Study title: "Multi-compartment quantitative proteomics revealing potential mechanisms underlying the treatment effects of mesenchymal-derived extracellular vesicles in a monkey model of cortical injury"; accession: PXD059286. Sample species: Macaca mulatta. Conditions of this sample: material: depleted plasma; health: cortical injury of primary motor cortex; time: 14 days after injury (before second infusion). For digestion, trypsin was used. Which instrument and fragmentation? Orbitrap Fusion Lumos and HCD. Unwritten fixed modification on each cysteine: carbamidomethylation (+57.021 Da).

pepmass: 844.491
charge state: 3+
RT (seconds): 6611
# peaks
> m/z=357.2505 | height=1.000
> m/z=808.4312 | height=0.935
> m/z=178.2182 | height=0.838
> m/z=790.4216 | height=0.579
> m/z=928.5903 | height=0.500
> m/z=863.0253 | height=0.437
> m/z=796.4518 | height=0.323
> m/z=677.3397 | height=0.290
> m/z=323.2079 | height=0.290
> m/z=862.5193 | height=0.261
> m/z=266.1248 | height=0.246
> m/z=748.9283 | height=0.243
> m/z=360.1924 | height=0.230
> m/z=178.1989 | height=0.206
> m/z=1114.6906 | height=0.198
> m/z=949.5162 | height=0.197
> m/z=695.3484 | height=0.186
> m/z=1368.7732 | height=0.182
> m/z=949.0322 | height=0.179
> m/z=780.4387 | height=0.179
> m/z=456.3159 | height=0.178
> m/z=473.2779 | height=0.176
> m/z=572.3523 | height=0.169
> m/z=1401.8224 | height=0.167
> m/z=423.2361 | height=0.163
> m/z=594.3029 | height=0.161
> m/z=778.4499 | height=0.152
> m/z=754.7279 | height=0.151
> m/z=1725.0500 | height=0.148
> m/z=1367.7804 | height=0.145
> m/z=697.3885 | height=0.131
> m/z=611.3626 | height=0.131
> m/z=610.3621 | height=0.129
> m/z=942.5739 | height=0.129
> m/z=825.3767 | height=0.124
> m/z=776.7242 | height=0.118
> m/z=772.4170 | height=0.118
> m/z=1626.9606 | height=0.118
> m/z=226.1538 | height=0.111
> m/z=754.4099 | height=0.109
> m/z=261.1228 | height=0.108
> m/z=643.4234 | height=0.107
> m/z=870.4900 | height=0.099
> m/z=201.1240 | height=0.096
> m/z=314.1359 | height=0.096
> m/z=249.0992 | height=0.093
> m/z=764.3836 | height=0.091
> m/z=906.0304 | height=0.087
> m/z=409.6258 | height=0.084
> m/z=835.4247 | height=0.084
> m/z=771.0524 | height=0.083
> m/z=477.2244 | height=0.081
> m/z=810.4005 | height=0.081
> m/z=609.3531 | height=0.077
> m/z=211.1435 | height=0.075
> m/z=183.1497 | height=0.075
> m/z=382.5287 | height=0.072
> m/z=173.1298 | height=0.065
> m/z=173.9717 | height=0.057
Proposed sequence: HQQTVTIPPKSSLSVPYVIVPLK (probable)
Theoretical neutral mass: 2530.4523 Da | Neutral mass: 2530.451 Da
Assignments: 173.1298 [int. TV-CO]; 183.1497 [int. IP-CO]; 201.1240 [int. TV]; 211.1435 [int. IP]; 226.1538 [int. PK]; 249.0992 [b2-NH3]; 261.1228 [int. PY]; 266.1248 [b2]; 323.2079 [int. PPK]; 357.2505 [y3]; 360.1924 [int. VPY]; 456.3159 [y4]; 473.2779 [int. PYVI]; 477.2244 [b4-H2O]; 594.3029 [b5]; 677.3397 [b6-H2O]; 695.3484 [b6]; 780.4387 [a7]; 790.4216 [b7-H2O]; 808.4312 [b7]; 862.5193 [y16^2+]; 863.0253 [y16^2+ M+1]; 928.5903 [y8]; 1114.6906 [y10]; 1401.8224 [y13]; 1626.9606 [y15]